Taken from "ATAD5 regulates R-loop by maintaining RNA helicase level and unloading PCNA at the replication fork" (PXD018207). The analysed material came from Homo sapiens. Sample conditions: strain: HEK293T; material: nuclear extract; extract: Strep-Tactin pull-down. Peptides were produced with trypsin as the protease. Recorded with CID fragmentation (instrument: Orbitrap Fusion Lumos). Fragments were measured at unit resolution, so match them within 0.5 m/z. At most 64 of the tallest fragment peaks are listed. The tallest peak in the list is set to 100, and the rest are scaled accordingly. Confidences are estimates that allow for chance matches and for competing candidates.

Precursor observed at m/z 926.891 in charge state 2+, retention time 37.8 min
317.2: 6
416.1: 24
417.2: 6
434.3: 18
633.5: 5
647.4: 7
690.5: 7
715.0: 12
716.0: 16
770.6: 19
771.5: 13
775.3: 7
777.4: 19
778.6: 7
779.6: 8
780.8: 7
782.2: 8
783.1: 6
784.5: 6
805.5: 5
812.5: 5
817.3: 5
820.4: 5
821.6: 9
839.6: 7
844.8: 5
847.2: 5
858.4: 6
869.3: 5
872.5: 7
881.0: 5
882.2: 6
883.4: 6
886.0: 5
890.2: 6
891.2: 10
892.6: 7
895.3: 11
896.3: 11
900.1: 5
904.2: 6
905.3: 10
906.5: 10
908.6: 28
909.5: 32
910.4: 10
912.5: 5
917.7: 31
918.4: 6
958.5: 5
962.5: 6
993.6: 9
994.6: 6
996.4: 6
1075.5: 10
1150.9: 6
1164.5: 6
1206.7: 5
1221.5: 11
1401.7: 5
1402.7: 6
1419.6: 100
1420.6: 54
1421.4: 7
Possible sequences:
1) SC[Carbamidomethyl]SVPTGPATTFC[Trioxidation]SFDK | 0.35
Measured neutral mass: 1851.767 Da
Annotation:
317.2: 6 b3-18
416.1: 24 b4-18
417.2: 6 b4-18 iso1
434.3: 18 b4
633.5: 5 ?
647.4: 7 y5
690.5: 7 ?
715.0: 12 ?
716.0: 16 ?
770.6: 19 ?
771.5: 13 ?
775.3: 7 ?
777.4: 19 y6-17
778.6: 7 y6-17 iso1
779.6: 8 ?
780.8: 7 ?
782.2: 8 ?
783.1: 6 ?
784.5: 6 ?
805.5: 5 ?
812.5: 5 ?
817.3: 5 ?
820.4: 5 ?
821.6: 9 ?
839.6: 7 ?
844.8: 5 ?
847.2: 5 ?
858.4: 6 ?
869.3: 5 ?
872.5: 7 ?
881.0: 5 ?
882.2: 6 ?
883.4: 6 y16(2+)
886.0: 5 ?
890.2: 6 ?
891.2: 10 ?
892.6: 7 ?
895.3: 11 y7
896.3: 11 ?
900.1: 5 ?
904.2: 6 ?
905.3: 10 ?
906.5: 10 ?
908.6: 28 ?
909.5: 32 ?
910.4: 10 ?
912.5: 5 ?
917.7: 31 prec-18(2+)
918.4: 6 ?
958.5: 5 b10
962.5: 6 ?
993.6: 9 ?
994.6: 6 ?
996.4: 6 y8
1075.5: 10 ?
1150.9: 6 ?
1164.5: 6 y10
1206.7: 5 b12
1221.5: 11 y11
1401.7: 5 y13-18
1402.7: 6 y13-17
1419.6: 100 y13
1420.6: 54 y13 iso1
1421.4: 7 ?